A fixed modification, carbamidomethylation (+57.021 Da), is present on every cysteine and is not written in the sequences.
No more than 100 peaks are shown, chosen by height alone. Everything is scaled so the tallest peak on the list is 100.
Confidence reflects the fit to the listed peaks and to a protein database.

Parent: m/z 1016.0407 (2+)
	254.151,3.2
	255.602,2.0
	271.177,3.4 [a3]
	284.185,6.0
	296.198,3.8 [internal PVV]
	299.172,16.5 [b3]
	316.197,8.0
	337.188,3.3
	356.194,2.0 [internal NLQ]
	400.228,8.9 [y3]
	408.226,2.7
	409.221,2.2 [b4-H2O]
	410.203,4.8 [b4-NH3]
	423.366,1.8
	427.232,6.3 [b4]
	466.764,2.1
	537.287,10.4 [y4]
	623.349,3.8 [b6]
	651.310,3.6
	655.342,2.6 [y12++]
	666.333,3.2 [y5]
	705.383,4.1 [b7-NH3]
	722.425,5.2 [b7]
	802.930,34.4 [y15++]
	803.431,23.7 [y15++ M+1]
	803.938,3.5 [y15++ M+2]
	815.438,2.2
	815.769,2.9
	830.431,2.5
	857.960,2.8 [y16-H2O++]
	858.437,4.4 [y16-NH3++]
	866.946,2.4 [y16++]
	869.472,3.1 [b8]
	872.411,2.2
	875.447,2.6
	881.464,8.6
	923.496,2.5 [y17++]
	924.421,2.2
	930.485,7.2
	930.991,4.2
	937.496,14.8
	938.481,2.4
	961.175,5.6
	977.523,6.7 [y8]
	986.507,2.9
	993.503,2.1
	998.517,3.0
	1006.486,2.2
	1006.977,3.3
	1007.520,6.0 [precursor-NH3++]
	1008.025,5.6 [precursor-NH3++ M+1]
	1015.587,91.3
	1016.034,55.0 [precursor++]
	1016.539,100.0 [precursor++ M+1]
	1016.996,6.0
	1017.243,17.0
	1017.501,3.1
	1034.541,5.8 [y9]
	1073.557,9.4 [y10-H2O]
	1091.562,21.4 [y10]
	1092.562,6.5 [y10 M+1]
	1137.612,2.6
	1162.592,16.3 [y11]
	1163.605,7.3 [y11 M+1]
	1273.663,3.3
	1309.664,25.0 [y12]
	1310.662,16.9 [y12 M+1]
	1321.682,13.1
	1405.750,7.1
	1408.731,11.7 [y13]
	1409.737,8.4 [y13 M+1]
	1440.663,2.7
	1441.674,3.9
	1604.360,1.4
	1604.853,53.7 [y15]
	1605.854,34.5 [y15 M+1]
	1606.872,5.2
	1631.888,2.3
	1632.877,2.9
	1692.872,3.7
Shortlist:
- ANLQPVVFAGGPTLEHPQR (confidence 99%)
Molecular formula: C91H143N27O26 | Calculated mass: 2030.0698 Da | Intensity explained: 67% | Backbone bonds with an ion: 12 of 18 | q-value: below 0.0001 | Observed mass: 2030.067 Da | Order not fixed by the main ion series: A1-N2, P5-V6, P12-L14, P17-R19

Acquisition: The sample under study is from Myxococcus xanthus. Experimental condition: material: cells; treatment: biotin 100 µM and cephalexin 35 µg/ml; time: 4 h; medium: 1% CTT liquid medium; extract: streptavidin enrichment of biotinylated proteins, on-bead tryptic digest. Digestion protease: trypsin. Instrument: Orbitrap Exploris 480 (fragmentation by HCD).